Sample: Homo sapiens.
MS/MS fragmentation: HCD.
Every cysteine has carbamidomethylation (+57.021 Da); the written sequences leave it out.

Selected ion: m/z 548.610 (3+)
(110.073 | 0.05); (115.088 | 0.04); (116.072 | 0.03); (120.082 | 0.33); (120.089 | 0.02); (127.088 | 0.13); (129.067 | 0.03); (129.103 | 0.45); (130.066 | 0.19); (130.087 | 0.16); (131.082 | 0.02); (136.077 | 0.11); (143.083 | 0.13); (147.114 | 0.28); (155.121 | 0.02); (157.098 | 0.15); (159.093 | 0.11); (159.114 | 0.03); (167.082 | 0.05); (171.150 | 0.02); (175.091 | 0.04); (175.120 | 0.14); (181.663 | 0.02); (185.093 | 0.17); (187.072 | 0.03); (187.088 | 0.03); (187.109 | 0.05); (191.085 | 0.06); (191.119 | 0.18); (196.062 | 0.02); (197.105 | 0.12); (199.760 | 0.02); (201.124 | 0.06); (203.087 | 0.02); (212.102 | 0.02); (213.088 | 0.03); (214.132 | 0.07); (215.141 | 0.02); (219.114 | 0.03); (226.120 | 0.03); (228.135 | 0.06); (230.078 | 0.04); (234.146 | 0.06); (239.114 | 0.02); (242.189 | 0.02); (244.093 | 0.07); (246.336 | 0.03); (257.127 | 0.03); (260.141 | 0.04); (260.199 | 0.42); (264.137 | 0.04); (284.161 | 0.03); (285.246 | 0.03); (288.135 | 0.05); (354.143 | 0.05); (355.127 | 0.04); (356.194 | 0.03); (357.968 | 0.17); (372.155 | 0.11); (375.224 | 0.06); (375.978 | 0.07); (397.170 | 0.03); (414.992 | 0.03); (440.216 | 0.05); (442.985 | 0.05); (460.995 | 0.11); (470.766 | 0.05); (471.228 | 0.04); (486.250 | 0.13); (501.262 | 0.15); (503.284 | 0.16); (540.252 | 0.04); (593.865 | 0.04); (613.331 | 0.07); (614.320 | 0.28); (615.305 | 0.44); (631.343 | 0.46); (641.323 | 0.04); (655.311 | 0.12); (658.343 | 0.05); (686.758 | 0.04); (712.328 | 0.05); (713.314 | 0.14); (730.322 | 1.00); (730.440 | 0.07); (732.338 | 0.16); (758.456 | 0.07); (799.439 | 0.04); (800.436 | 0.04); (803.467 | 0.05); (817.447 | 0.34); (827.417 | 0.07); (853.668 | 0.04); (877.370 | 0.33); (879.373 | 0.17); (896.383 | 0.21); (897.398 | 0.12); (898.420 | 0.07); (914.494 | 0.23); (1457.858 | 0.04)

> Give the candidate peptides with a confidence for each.
GRTWNDPSVQQDIK
Estimated probability: 99%

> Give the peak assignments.
129.103  y1-H2O+
130.087  y1-NH3+
147.114  y1+
157.098  PS-CO internal
159.093  immonium W
159.114  SV-CO internal
167.082  PS-H2O internal
185.093  PS internal
187.109  SV internal
197.105  b2-NH3+
213.088  DP internal
214.132  b2+
228.135  VQ internal
230.078  ND internal
242.189  y2-H2O+
244.093  QD internal
257.127  QQ internal
260.141  TW-CO internal
260.199  y2+
284.161  PSV internal
288.135  TW internal
356.194  VQQ internal
372.155  QQD internal
375.224  y3+
486.250  y4-NH3+
501.262  b4+
503.284  y4+
613.331  y5-H2O+
614.320  y5-NH3+
615.305  b5+
631.343  y5+
655.311  PSVQQD internal
712.328  b6-H2O+
713.314  b6-NH3+
730.322  b6+
799.439  y7-H2O+
800.436  y7-H2O+ iso1
817.447  y7+
897.398  b8-NH3+
914.494  y8+

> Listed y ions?
y1, y2, y3, y4, y5, y7 and y8.

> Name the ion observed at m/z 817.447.
Assignment for m/z 817.447: y7+, i.e. the last 7 residues (SVQQDIK), charge 1+.

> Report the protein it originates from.
Endoplasmic reticulum chaperone BiP (HSPA5, P11021), residues 100 to 113.

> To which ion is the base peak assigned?
The ion b6+ gives the peak at m/z 730.322; it corresponds to the first 6 residues (GRTWND), charge 1+.